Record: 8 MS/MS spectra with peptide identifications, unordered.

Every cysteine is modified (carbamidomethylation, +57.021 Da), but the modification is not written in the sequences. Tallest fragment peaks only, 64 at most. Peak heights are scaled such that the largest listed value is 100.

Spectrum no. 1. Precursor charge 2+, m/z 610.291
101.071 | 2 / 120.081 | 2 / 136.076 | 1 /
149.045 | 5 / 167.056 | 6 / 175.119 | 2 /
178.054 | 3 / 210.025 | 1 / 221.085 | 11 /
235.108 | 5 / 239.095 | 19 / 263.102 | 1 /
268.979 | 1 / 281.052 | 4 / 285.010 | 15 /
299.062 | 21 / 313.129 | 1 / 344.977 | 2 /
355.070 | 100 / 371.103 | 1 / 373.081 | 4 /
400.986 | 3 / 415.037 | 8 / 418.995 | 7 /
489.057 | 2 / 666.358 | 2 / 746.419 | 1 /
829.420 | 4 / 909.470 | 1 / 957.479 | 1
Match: DFQYYNTLR (90%)
Modified residues: none; Monoisotopic mass: 1218.5669 Da; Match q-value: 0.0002; Residues the ladder does not order: D1-F2, Y5-L8
Annotation:
101.071 | 2 [imm(Q)] / 120.081 | 2 [imm(F)] / 136.076 | 1 [imm(Y)] /
149.045 | 5 [n/a] / 167.056 | 6 [n/a] / 175.119 | 2 [y1] /
178.054 | 3 [n/a] / 210.025 | 1 [n/a] / 221.085 | 11 [n/a] /
235.108 | 5 [a2] / 239.095 | 19 [n/a] / 263.102 | 1 [b2] /
268.979 | 1 [n/a] / 281.052 | 4 [n/a] / 285.010 | 15 [n/a] /
299.062 | 21 [n/a] / 313.129 | 1 [n/a] / 344.977 | 2 [n/a] /
355.070 | 100 [n/a] / 371.103 | 1 [n/a] / 373.081 | 4 [n/a] /
400.986 | 3 [n/a] / 415.037 | 8 [n/a] / 418.995 | 7 [n/a] /
489.057 | 2 [n/a] / 666.358 | 2 [y5] / 746.419 | 1 [n/a] /
829.420 | 4 [y6] / 909.470 | 1 [n/a] / 957.479 | 1 [y7]

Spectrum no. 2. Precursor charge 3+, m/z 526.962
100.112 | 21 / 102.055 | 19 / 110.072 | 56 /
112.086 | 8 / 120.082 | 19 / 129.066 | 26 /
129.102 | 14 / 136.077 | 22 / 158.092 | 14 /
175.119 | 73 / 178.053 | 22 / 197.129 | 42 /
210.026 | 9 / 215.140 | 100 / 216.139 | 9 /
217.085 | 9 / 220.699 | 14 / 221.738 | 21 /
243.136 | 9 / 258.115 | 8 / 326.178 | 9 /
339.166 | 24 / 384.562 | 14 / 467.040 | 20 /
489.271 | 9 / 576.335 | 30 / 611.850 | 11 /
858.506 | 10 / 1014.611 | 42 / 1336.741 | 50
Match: EINAHGVSVVEIRR (90%)
Modified residues: none; Monoisotopic mass: 1577.8638 Da; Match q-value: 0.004; Residues the ladder does not order: E1-I2, G6-V7, S8-R13
Annotation:
100.112 | 21 [n/a] / 102.055 | 19 [a1] / 110.072 | 56 [imm(H)] /
112.086 | 8 [imm(R-NH3)] / 120.082 | 19 [n/a] / 129.066 | 26 [n/a] /
129.102 | 14 [n/a] / 136.077 | 22 [n/a] / 158.092 | 14 [y1-NH3] /
175.119 | 73 [y1] / 178.053 | 22 [n/a] / 197.129 | 42 [n/a] /
210.026 | 9 [n/a] / 215.140 | 100 [a2] / 216.139 | 9 [n/a] /
217.085 | 9 [n/a] / 220.699 | 14 [n/a] / 221.738 | 21 [n/a] /
243.136 | 9 [b2] / 258.115 | 8 [n/a] / 326.178 | 9 [n/a] /
339.166 | 24 [b3-H2O] / 384.562 | 14 [n/a] / 467.040 | 20 [n/a] /
489.271 | 9 [n/a] / 576.335 | 30 [y10^2] / 611.850 | 11 [y11^2] /
858.506 | 10 [y7] / 1014.611 | 42 [y9] / 1336.741 | 50 [y12]

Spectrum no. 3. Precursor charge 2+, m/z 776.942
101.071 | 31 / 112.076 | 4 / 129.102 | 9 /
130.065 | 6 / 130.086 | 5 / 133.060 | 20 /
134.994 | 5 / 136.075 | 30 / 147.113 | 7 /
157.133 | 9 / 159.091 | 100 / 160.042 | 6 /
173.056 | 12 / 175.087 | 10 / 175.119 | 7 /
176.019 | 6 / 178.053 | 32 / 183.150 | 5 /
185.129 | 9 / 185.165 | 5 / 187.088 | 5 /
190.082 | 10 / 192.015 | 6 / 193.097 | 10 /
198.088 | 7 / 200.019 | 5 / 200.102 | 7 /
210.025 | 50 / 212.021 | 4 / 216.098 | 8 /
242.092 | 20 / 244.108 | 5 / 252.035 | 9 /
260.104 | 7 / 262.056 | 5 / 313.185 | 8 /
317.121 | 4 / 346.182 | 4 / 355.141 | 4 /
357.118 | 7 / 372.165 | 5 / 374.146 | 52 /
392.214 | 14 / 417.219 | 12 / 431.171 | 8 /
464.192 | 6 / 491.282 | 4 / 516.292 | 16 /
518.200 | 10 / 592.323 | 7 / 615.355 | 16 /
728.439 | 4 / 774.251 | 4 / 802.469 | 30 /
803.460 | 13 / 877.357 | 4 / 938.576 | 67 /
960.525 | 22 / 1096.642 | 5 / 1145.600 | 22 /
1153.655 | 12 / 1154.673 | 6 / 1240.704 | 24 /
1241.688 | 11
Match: IAQSGGTPLLVVANGR (99%)
Modified residues: none; Monoisotopic mass: 1551.8733 Da; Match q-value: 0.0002; Residues the ladder does not order: I1-A2, G6-T7, P8-L9, N14-G15
Annotation:
101.071 | 31 [imm(Q)] / 112.076 | 4 [n/a] / 129.102 | 9 [n/a] /
130.065 | 6 [n/a] / 130.086 | 5 [n/a] / 133.060 | 20 [n/a] /
134.994 | 5 [n/a] / 136.075 | 30 [n/a] / 147.113 | 7 [n/a] /
157.133 | 9 [a2] / 159.091 | 100 [n/a] / 160.042 | 6 [n/a] /
173.056 | 12 [n/a] / 175.087 | 10 [n/a] / 175.119 | 7 [y1] /
176.019 | 6 [n/a] / 178.053 | 32 [n/a] / 183.150 | 5 [n/a] /
185.129 | 9 [b2] / 185.165 | 5 [n/a] / 187.088 | 5 [n/a] /
190.082 | 10 [n/a] / 192.015 | 6 [n/a] / 193.097 | 10 [n/a] /
198.088 | 7 [internal-GGT-H2O] / 200.019 | 5 [n/a] / 200.102 | 7 [n/a] /
210.025 | 50 [n/a] / 212.021 | 4 [n/a] / 216.098 | 8 [internal-GGT] /
242.092 | 20 [n/a] / 244.108 | 5 [n/a] / 252.035 | 9 [n/a] /
260.104 | 7 [n/a] / 262.056 | 5 [n/a] / 313.185 | 8 [b3] /
317.121 | 4 [n/a] / 346.182 | 4 [y3] / 355.141 | 4 [n/a] /
357.118 | 7 [n/a] / 372.165 | 5 [n/a] / 374.146 | 52 [n/a] /
392.214 | 14 [n/a] / 417.219 | 12 [y4] / 431.171 | 8 [n/a] /
464.192 | 6 [n/a] / 491.282 | 4 [n/a] / 516.292 | 16 [y5] /
518.200 | 10 [n/a] / 592.323 | 7 [n/a] / 615.355 | 16 [y6] /
728.439 | 4 [y7] / 774.251 | 4 [n/a] / 802.469 | 30 [n/a] /
803.460 | 13 [n/a] / 877.357 | 4 [n/a] / 938.576 | 67 [y9] /
960.525 | 22 [n/a] / 1096.642 | 5 [y11] / 1145.600 | 22 [n/a] /
1153.655 | 12 [y12] / 1154.673 | 6 [n/a] / 1240.704 | 24 [y13] /
1241.688 | 11 [n/a]

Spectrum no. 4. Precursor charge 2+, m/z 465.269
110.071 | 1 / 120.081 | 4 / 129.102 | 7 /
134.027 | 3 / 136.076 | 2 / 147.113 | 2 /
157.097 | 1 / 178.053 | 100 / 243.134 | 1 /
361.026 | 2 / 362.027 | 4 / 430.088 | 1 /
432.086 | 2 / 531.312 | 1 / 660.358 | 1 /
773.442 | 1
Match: GVLELAAEK (90%)
Modified residues: none; Monoisotopic mass: 928.5229 Da; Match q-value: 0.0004; Residues the ladder does not order: G1-V2, L5-E8
Annotation:
110.071 | 1 [n/a] / 120.081 | 4 [n/a] / 129.102 | 7 [a2] /
134.027 | 3 [n/a] / 136.076 | 2 [n/a] / 147.113 | 2 [y1] /
157.097 | 1 [b2] / 178.053 | 100 [n/a] / 243.134 | 1 [n/a] /
361.026 | 2 [n/a] / 362.027 | 4 [n/a] / 430.088 | 1 [n/a] /
432.086 | 2 [n/a] / 531.312 | 1 [y5] / 660.358 | 1 [y6] /
773.442 | 1 [y7]

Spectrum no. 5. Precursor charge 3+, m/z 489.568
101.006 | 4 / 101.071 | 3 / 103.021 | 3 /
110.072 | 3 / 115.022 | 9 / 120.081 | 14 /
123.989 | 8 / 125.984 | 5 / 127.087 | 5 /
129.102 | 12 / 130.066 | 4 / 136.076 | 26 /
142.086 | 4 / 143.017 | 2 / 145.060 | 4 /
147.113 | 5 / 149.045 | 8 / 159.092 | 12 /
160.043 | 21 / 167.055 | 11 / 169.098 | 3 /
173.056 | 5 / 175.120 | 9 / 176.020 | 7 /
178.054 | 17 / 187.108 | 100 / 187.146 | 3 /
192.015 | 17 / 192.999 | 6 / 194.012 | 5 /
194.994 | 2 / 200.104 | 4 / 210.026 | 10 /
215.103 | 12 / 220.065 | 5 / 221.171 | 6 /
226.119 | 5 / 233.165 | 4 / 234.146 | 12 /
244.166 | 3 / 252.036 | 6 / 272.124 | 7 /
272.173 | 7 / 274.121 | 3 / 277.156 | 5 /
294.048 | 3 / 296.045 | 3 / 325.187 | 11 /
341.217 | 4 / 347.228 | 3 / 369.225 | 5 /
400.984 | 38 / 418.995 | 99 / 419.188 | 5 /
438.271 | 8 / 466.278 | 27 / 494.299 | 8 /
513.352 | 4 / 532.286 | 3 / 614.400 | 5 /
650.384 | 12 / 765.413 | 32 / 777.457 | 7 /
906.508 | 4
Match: DGSDWEYTLKPR (90%)
Modified residues: none; Monoisotopic mass: 1465.6838 Da; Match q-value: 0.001; Residues the ladder does not order: D1-G2, S3-W5, L9-K10
Annotation:
101.006 | 4 [n/a] / 101.071 | 3 [n/a] / 103.021 | 3 [n/a] /
110.072 | 3 [n/a] / 115.022 | 9 [n/a] / 120.081 | 14 [n/a] /
123.989 | 8 [n/a] / 125.984 | 5 [n/a] / 127.087 | 5 [n/a] /
129.102 | 12 [n/a] / 130.066 | 4 [n/a] / 136.076 | 26 [imm(Y)] /
142.086 | 4 [n/a] / 143.017 | 2 [n/a] / 145.060 | 4 [a2] /
147.113 | 5 [n/a] / 149.045 | 8 [n/a] / 159.092 | 12 [imm(W)] /
160.043 | 21 [n/a] / 167.055 | 11 [n/a] / 169.098 | 3 [n/a] /
173.056 | 5 [b2] / 175.120 | 9 [y1] / 176.020 | 7 [n/a] /
178.054 | 17 [n/a] / 187.108 | 100 [n/a] / 187.146 | 3 [n/a] /
192.015 | 17 [n/a] / 192.999 | 6 [n/a] / 194.012 | 5 [n/a] /
194.994 | 2 [n/a] / 200.104 | 4 [n/a] / 210.026 | 10 [n/a] /
215.103 | 12 [n/a] / 220.065 | 5 [n/a] / 221.171 | 6 [n/a] /
226.119 | 5 [n/a] / 233.165 | 4 [n/a] / 234.146 | 12 [n/a] /
244.166 | 3 [n/a] / 252.036 | 6 [n/a] / 272.124 | 7 [n/a] /
272.173 | 7 [y2] / 274.121 | 3 [n/a] / 277.156 | 5 [n/a] /
294.048 | 3 [n/a] / 296.045 | 3 [n/a] / 325.187 | 11 [n/a] /
341.217 | 4 [n/a] / 347.228 | 3 [n/a] / 369.225 | 5 [n/a] /
400.984 | 38 [n/a] / 418.995 | 99 [n/a] / 419.188 | 5 [n/a] /
438.271 | 8 [n/a] / 466.278 | 27 [n/a] / 494.299 | 8 [n/a] /
513.352 | 4 [y4] / 532.286 | 3 [n/a] / 614.400 | 5 [y5] /
650.384 | 12 [n/a] / 765.413 | 32 [n/a] / 777.457 | 7 [y6] /
906.508 | 4 [y7]

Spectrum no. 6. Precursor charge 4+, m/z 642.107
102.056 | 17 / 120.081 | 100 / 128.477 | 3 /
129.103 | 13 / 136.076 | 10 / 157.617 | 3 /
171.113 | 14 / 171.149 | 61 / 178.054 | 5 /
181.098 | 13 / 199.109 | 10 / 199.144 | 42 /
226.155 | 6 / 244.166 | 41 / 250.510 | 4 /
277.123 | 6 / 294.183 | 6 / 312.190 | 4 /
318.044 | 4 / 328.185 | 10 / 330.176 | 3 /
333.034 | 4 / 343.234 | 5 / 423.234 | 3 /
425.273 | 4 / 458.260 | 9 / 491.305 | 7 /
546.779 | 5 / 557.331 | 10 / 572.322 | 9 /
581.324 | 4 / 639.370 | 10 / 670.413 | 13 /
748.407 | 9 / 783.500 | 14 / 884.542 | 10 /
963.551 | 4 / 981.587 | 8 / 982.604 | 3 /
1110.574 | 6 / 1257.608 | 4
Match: VVSGGKPHALGGTFFEPTILVDVPK (90%)
Modified residues: none; Monoisotopic mass: 2564.4003 Da; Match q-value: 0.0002; Residues the ladder does not order: S3-T13, F14-E16, P24-K25
Annotation:
102.056 | 17 [imm(E)] / 120.081 | 100 [imm(F)] / 128.477 | 3 [n/a] /
129.103 | 13 [y1-H2O] / 136.076 | 10 [n/a] / 157.617 | 3 [n/a] /
171.113 | 14 [internal-LG] / 171.149 | 61 [a2] / 178.054 | 5 [n/a] /
181.098 | 13 [internal-PT-H2O] / 199.109 | 10 [internal-PT] / 199.144 | 42 [b2] /
226.155 | 6 [y2-H2O] / 244.166 | 41 [y2] / 250.510 | 4 [n/a] /
277.123 | 6 [n/a] / 294.183 | 6 [internal-PTI-H2O] / 312.190 | 4 [internal-PTI] /
318.044 | 4 [n/a] / 328.185 | 10 [internal-LVD] / 330.176 | 3 [internal-SGGK] /
333.034 | 4 [n/a] / 343.234 | 5 [y3] / 423.234 | 3 [n/a] /
425.273 | 4 [internal-PTIL] / 458.260 | 9 [y4] / 491.305 | 7 [y9^2] /
546.779 | 5 [n/a] / 557.331 | 10 [y5] / 572.322 | 9 [b13-H2O^2] /
581.324 | 4 [b13^2] / 639.370 | 10 [internal-PTILVD] / 670.413 | 13 [y6] /
748.407 | 9 [n/a] / 783.500 | 14 [y7] / 884.542 | 10 [y8] /
963.551 | 4 [n/a] / 981.587 | 8 [y9] / 982.604 | 3 [n/a] /
1110.574 | 6 [n/a] / 1257.608 | 4 [n/a]

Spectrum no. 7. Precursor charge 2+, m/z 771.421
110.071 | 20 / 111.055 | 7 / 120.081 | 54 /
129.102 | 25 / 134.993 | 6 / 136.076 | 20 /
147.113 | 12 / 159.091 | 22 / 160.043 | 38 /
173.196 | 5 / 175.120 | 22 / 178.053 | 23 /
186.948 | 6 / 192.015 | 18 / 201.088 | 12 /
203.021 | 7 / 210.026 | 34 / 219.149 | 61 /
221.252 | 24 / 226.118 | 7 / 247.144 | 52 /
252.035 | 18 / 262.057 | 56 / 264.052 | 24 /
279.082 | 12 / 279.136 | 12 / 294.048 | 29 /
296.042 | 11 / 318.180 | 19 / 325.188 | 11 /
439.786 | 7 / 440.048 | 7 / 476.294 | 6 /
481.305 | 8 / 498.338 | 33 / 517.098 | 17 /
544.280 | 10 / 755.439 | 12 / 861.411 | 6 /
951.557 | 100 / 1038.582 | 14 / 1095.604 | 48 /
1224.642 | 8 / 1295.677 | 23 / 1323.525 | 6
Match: VFAEGSPVQEPLLR (99%)
Modified residues: none; Monoisotopic mass: 1540.8249 Da; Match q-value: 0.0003; Residues the ladder does not order: V1-F2, P7-V8, Q9-E10, P11-L13
Annotation:
110.071 | 20 [n/a] / 111.055 | 7 [n/a] / 120.081 | 54 [imm(F)] /
129.102 | 25 [n/a] / 134.993 | 6 [n/a] / 136.076 | 20 [n/a] /
147.113 | 12 [n/a] / 159.091 | 22 [n/a] / 160.043 | 38 [n/a] /
173.196 | 5 [n/a] / 175.120 | 22 [y1] / 178.053 | 23 [n/a] /
186.948 | 6 [n/a] / 192.015 | 18 [n/a] / 201.088 | 12 [internal-AE] /
203.021 | 7 [n/a] / 210.026 | 34 [n/a] / 219.149 | 61 [a2] /
221.252 | 24 [n/a] / 226.118 | 7 [n/a] / 247.144 | 52 [b2] /
252.035 | 18 [n/a] / 262.057 | 56 [n/a] / 264.052 | 24 [n/a] /
279.082 | 12 [n/a] / 279.136 | 12 [n/a] / 294.048 | 29 [n/a] /
296.042 | 11 [n/a] / 318.180 | 19 [b3] / 325.188 | 11 [internal-PVQ] /
439.786 | 7 [n/a] / 440.048 | 7 [n/a] / 476.294 | 6 [y8^2] /
481.305 | 8 [y4-NH3] / 498.338 | 33 [y4] / 517.098 | 17 [n/a] /
544.280 | 10 [n/a] / 755.439 | 12 [y6] / 861.411 | 6 [n/a] /
951.557 | 100 [y8] / 1038.582 | 14 [y9] / 1095.604 | 48 [y10] /
1224.642 | 8 [y11] / 1295.677 | 23 [y12] / 1323.525 | 6 [n/a]

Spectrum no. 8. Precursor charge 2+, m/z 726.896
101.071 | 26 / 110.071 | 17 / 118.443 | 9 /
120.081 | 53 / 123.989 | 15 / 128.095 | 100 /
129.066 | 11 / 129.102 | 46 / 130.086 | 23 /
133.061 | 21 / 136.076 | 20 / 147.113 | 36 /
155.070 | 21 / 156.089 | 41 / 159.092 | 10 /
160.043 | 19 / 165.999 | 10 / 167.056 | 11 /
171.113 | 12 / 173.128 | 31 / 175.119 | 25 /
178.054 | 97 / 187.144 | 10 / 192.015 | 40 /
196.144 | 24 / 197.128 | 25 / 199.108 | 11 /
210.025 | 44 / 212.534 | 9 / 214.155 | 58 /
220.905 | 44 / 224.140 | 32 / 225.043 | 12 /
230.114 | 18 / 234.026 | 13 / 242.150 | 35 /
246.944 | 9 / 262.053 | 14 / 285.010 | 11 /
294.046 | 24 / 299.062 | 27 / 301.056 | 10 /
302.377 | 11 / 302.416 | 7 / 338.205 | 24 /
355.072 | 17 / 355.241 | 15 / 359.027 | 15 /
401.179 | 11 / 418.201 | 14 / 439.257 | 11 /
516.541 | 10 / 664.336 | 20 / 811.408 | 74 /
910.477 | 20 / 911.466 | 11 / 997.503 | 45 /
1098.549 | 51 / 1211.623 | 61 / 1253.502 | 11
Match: QLLTSVFFVNER (99%)
Modified residues: none; Monoisotopic mass: 1451.7773 Da; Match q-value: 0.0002; Residues the ladder does not order: Q1-L2, F8-V9, N10-E11
Annotation:
101.071 | 26 [a1] / 110.071 | 17 [n/a] / 118.443 | 9 [n/a] /
120.081 | 53 [imm(F)] / 123.989 | 15 [n/a] / 128.095 | 100 [n/a] /
129.066 | 11 [n/a] / 129.102 | 46 [n/a] / 130.086 | 23 [n/a] /
133.061 | 21 [n/a] / 136.076 | 20 [n/a] / 147.113 | 36 [n/a] /
155.070 | 21 [n/a] / 156.089 | 41 [n/a] / 159.092 | 10 [n/a] /
160.043 | 19 [n/a] / 165.999 | 10 [n/a] / 167.056 | 11 [n/a] /
171.113 | 12 [n/a] / 173.128 | 31 [n/a] / 175.119 | 25 [y1] /
178.054 | 97 [n/a] / 187.144 | 10 [n/a] / 192.015 | 40 [n/a] /
196.144 | 24 [n/a] / 197.128 | 25 [n/a] / 199.108 | 11 [n/a] /
210.025 | 44 [n/a] / 212.534 | 9 [n/a] / 214.155 | 58 [a2] /
220.905 | 44 [n/a] / 224.140 | 32 [b2-H2O] / 225.043 | 12 [n/a] /
230.114 | 18 [n/a] / 234.026 | 13 [n/a] / 242.150 | 35 [b2] /
246.944 | 9 [n/a] / 262.053 | 14 [n/a] / 285.010 | 11 [n/a] /
294.046 | 24 [n/a] / 299.062 | 27 [n/a] / 301.056 | 10 [n/a] /
302.377 | 11 [n/a] / 302.416 | 7 [n/a] / 338.205 | 24 [b3-NH3] /
355.072 | 17 [n/a] / 355.241 | 15 [b3] / 359.027 | 15 [n/a] /
401.179 | 11 [y3-NH3] / 418.201 | 14 [y3] / 439.257 | 11 [b4-NH3] /
516.541 | 10 [n/a] / 664.336 | 20 [y5] / 811.408 | 74 [y6] /
910.477 | 20 [y7] / 911.466 | 11 [n/a] / 997.503 | 45 [y8] /
1098.549 | 51 [y9] / 1211.623 | 61 [y10] / 1253.502 | 11 [n/a]

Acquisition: The protease here was trypsin. Spectra from Orbitrap Fusion. The peak lists were processed by MaxQuant, which moves fragments of known charge to their 1+ m/z.